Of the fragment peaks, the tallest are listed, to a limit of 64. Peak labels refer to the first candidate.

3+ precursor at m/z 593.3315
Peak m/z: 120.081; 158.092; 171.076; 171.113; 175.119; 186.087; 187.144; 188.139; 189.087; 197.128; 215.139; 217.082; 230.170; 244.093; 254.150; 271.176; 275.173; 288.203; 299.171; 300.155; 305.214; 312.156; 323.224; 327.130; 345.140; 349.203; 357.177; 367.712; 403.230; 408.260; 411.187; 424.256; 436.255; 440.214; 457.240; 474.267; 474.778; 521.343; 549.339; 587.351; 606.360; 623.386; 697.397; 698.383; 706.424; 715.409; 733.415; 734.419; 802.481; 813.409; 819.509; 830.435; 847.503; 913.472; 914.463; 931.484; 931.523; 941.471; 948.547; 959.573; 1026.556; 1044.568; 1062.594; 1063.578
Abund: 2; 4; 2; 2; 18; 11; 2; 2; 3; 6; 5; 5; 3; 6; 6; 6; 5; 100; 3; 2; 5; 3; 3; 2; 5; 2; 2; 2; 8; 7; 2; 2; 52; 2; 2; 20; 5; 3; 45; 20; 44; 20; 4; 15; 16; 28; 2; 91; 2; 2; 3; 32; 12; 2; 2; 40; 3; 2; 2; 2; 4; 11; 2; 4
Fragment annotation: y1 175.12, y2 288.20, y3 403.23, y4 474.27, y5 587.35, y6 715.41, y7 830.44, y8 931.48, y9 1044.57, b1 436.26, b2 549.34, b3 606.36, b4 734.42, b5 847.50, b6 948.55, b7 1063.58, y1-NH3 158.09, y2-NH3 271.18, y4-NH3 457.24, y6-H2O 697.40, y6-NH3 698.38, y6-H2O(2+) 349.20, y7-NH3 813.41, y8-H2O 913.47, y8-NH3 914.46, y9-H2O 1026.56, b6-NH3 931.52, a1 408.26, a2 521.34, a4 706.42, a5 819.51, int(LG) 171.11, int(GQ) 186.09, int(LT-CO) 187.14, int(TD-CO) 189.09, int(LT-H2O) 197.13, int(LT) 215.14, int(TD) 217.08, int(DQ) 244.09, int(LGQ) 299.17, int(LAD) 300.16, int(TDQ-H2O) 327.13, int(TDQ) 345.14, int(DQL) 357.18, tag ion 305.21
Peptide call: (tmtpro)-MLGQLTDQLADLR
Confidence: secure
Calculated monoisotopic mass: 1776.9729 Da
Error: -0.1 ppm
Bonds covered: 12 of 12
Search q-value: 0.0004
Source protein: Vinculin (VCL, A0A9F2N7E9)
Species: Python bivittatus
Stretches of unproven order: none

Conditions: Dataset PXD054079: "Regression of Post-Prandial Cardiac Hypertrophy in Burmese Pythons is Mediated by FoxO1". The sample under study is from Python bivittatus. Sample conditions: material: heart ventricle tissue; mixed: pooled feeding timepoints (TMT multiplex). Protease: trypsin. For these measurements the instrument was Q Exactive HF-X. The peak lists were processed by MaxQuant, which moves fragments of known charge to their 1+ m/z.